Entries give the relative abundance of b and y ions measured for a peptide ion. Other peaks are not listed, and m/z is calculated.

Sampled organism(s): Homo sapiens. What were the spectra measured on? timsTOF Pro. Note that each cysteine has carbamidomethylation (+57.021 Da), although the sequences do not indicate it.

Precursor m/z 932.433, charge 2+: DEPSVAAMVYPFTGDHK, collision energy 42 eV
284.172 386 [y2]
342.130 307 [b3]
429.162 829 [b4]
528.230 409 [b5]
557.268 488 [y5]
599.267 386 [b6]
670.304 749 [b7]
704.336 477 [y6]
801.345 420 [b8]
801.389 556 [y7]
900.413 704 [b9]
964.452 806 [y8]
1063.476 375 [b10]
1063.521 681 [y9]
1194.561 681 [y10]
1265.598 999 [y11]
1336.635 420 [y12]
1522.736 102 [y14]

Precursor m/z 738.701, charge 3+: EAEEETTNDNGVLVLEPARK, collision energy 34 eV
330.130 163 [b3]
357.219 313 [y6²⁺]
459.172 340 [b4]
463.295 686 [y8²⁺]
471.304 897 [y4]
541.340 476 [y10²⁺]
588.215 299 [b5]
598.362 367 [y11²⁺]
600.346 605 [y5]
655.875 503 [y12²⁺]
689.262 156 [b6]
712.896 482 [y13²⁺]
713.430 537 [y6]
763.420 292 [y14²⁺]
790.310 61 [b7]
812.499 442 [y7]
813.944 999 [y15²⁺]
878.465 387 [y16²⁺]
925.583 482 [y8]
942.987 435 [y17²⁺]
1007.508 598 [y18²⁺]
1081.673 143 [y10]
1190.444 245 [b11]
1195.716 143 [y11]
1289.513 61 [b12]
1310.743 285 [y12]
1424.786 272 [y13]

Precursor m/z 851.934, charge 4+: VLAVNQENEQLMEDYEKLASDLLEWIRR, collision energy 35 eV
284.197 999 [b3]
383.265 338 [b4]
497.308 519 [b5]
686.391 212 [y11²⁺]
759.426 401 [y5]
954.005 79 [y15²⁺]
985.594 205 [y7]
1018.526 362 [y16²⁺]
1084.046 448 [y17²⁺]
1238.638 378 [b11]
1390.682 79 [y22²⁺]

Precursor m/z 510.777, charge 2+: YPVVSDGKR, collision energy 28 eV
261.123 682 [b2]
360.192 329 [b3]
360.235 743 [y3]
459.260 999 [b4]
475.262 536 [y4]
562.294 865 [y5]
661.363 804 [y6]
760.431 378 [y7]
846.436 536 [b8]
857.484 463 [y8]

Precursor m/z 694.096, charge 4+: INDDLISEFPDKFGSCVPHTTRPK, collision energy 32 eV
343.161 565 [b3]
370.214 716 [y6²⁺]
458.188 452 [b4]
468.275 122 [y8²⁺]
571.272 434 [b5]
620.317 575 [y11²⁺]
684.356 434 [b6]
693.851 481 [y12²⁺]
694.341 509 [b12²⁺]
739.421 283 [y6]
757.898 490 [y13²⁺]
815.412 999 [y14²⁺]
836.474 452 [y7]
863.938 339 [y15²⁺]
937.473 895 [y16²⁺]
969.451 198 [b17²⁺]
1045.510 584 [y18²⁺]
1086.507 226 [b19²⁺]
1102.052 302 [y19²⁺]
1158.594 405 [y20²⁺]
1265.605 396 [b22²⁺]

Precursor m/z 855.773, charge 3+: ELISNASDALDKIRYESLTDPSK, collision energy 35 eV
331.198 782 [y3]
715.362 333 [b7]
969.494 316 [y17²⁺]
1062.034 916 [y19²⁺]
1105.550 433 [y20²⁺]
1118.061 999 [b20²⁺]
1162.092 150 [y21²⁺]

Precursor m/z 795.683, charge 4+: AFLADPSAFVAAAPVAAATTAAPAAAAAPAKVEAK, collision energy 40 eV
218.150 150 [y2]
332.197 874 [b3]
347.193 487 [y3]
403.234 425 [b4]
518.261 624 [b5]
549.319 599 [y12²⁺]
574.356 312 [y5]
597.846 475 [y13²⁺]
633.364 674 [y14²⁺]
668.883 587 [y15²⁺]
702.346 137 [b7]
719.407 524 [y16²⁺]
742.446 774 [y7]
769.930 237 [y17²⁺]
773.383 287 [b8]
813.483 262 [y8]
840.968 624 [y19²⁺]
884.520 400 [y9]
920.451 125 [b9]
955.557 125 [y10]
974.547 562 [y22²⁺]
1010.065 287 [y23²⁺]
1019.520 275 [b10]
1026.594 687 [y11]
1081.102 774 [y25²⁺]
1090.557 262 [b11]
1097.631 450 [y12]
1130.637 887 [y26²⁺]
1161.594 137 [b12]
1194.684 999 [y13]
1232.631 225 [b13]
1265.721 287 [y14]
1336.758 712 [y15]
1437.806 112 [y16]
1538.854 112 [y17]

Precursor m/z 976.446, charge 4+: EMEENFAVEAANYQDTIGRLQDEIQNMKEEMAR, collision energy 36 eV
390.133 999 [b3]
633.218 659 [b5]
780.287 692 [b6]
851.324 494 [b7]
950.392 252 [b8]

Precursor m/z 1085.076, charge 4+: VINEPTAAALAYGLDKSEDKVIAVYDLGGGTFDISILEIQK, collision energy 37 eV
275.171 962 [y2]
327.203 308 [b3]
456.245 703 [b4]
517.298 604 [y4]
603.342 617 [y10²⁺]
630.382 506 [y5]
743.466 789 [y6]
796.420 111 [b8]
830.498 111 [y7]
943.582 382 [y8]
1058.609 530 [y9]
1076.580 999 [y20²⁺]
1093.571 542 [b21²⁺]
1205.678 826 [y10]
1235.165 111 [b24²⁺]
1271.663 432 [b13]
1306.725 370 [y11]
1316.697 444 [b25²⁺]
1355.713 136 [y25²⁺]
1420.768 284 [y13]
1459.263 506 [b28²⁺]
1477.790 296 [y14]
1487.774 654 [b29²⁺]
1516.285 123 [b30²⁺]
1566.809 679 [b31²⁺]
1627.869 321 [b16]

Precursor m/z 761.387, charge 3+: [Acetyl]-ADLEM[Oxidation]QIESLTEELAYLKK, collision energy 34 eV
368.242 558 [y6²⁺]
388.292 285 [y3]
547.808 688 [y9²⁺]
551.355 688 [y4]
622.392 700 [y5]
712.388 272 [y12²⁺]
735.476 324 [y6]
768.930 714 [y13²⁺]
832.959 298 [y14²⁺]
864.519 999 [y7]
993.562 636 [y8]
1094.609 649 [y9]
1188.545 623 [b10]
1207.693 675 [y10]

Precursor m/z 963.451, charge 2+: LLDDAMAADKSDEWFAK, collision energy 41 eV
365.218 861 [y3]
457.229 562 [b4]
528.266 849 [b5]
551.298 999 [y4]
659.307 237 [b6]
680.340 662 [y5]
882.399 575 [y7]
916.408 137 [b9]
1010.494 450 [y8]
1125.521 225 [y9]
1131.535 375 [b11]
1196.558 587 [y10]
1246.562 524 [b12]
1267.595 737 [y11]
1375.605 312 [b13]
1398.636 300 [y12]
1469.673 112 [y13]
1561.684 112 [b14]
1699.727 350 [y15]

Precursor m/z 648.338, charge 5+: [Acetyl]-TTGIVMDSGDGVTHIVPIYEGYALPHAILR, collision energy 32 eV
288.203 613 [y2]
305.195 435 [y5²⁺]
353.722 712 [y6²⁺]
401.287 277 [y3]
410.264 317 [y7²⁺]
415.219 346 [b4]
445.782 583 [y8²⁺]
472.324 89 [y4]
514.287 297 [b5]
527.314 732 [y9²⁺]
555.825 356 [y10²⁺]
609.383 247 [y5]
620.346 613 [y11²⁺]
706.436 999 [y6]
707.319 366 [b14²⁺]
758.420 89 [y13²⁺]
806.946 673 [y14²⁺]
819.520 554 [y7]
890.557 287 [y8]
1110.642 356 [y10]
1239.684 406 [y11]
1402.748 366 [y12]

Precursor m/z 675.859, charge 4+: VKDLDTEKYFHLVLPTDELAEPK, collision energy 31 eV
373.208 833 [y3]
444.245 666 [y4]
500.253 893 [y9²⁺]
557.329 318 [y5]
688.846 288 [b11²⁺]
745.388 999 [b12²⁺]
794.922 303 [b13²⁺]
851.464 893 [b14²⁺]
902.447 651 [y8]
999.499 545 [y9]
1112.583 409 [y10]